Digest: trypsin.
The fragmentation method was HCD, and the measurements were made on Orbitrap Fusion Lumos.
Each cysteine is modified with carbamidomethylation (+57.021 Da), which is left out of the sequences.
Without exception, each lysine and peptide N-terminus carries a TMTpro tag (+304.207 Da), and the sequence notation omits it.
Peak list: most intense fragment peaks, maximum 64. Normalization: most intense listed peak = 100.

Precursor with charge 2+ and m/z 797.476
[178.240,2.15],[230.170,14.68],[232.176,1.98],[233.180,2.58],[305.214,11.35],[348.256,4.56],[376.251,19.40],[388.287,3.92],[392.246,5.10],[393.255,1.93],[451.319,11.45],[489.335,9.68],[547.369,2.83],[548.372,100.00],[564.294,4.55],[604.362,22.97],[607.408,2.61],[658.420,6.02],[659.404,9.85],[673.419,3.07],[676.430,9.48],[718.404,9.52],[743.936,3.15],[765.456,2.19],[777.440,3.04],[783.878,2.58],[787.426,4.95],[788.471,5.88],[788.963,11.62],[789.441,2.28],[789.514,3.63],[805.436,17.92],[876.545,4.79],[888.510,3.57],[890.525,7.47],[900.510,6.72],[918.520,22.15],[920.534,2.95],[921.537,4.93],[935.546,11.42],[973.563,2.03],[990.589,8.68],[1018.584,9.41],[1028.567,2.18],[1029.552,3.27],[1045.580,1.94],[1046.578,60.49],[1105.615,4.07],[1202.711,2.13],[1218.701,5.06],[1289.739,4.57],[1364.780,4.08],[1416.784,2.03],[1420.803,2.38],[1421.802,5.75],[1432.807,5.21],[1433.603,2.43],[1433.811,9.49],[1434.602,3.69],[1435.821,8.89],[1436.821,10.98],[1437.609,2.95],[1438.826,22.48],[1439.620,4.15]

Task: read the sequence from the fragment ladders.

The precursor at m/z 797.476, charge 2+, has a neutral mass of 1592.937 Da.

y series, C-terminal end first, starting from the mass of water plus a proton (19.018):
y1 451.319: +432.301 = K(+304.21)
y2 548.372: +97.053 = P
y3 676.430: +128.058 = Q
y4 789.514: +113.084 = L/I
y5 876.545: +87.031 = S
y6 990.589: +114.044 = N
y7 1105.615: +115.026 = D
y8 1218.701: +113.086 = L/I
Last y ion to whole peptide (MH+): 375.24 = A with the terminal +304.21

The b series is read from the N-terminus and starts from a proton (1.007):
b1 376.251: +375.244 = A with the terminal +304.21
b2 489.335: +113.084 = L/I
b3 604.362: +115.027 = D
b4 718.404: +114.042 = N
b5 805.436: +87.032 = S
b6 918.520: +113.084 = L/I
b7 1046.578: +128.058 = Q
From the last b ion to the whole peptide (MH+, less water): 529.36 = a gap (could be K(+304.21) + P, in either order)

Match = ALDNSLQPK, mass (calc.) = 1592.938 Da. The ladders do not distinguish L from I.

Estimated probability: 0.99
Matched peaks: intact tag (305.214), a1 (348.256), b1 (376.251), y1 (451.319), b2 (489.335), y2 (548.372), b3 (604.362), y3-H2O (658.420), y3-NH3 (659.404), y3 (676.430), b4 (718.404), a5 (777.440), b5-H2O (787.426), p-H2O^2+ (788.471), p-NH3^2+ (788.963), y4 (789.514), b5 (805.436), y5 (876.545), a6 (890.525), b6-H2O (900.510), b6 (918.520), y6-NH3 (973.563), y6 (990.589), a7 (1018.584), b7-H2O (1028.567), b7-NH3 (1029.552), b7 (1046.578), y7 (1105.615), y8 (1218.701)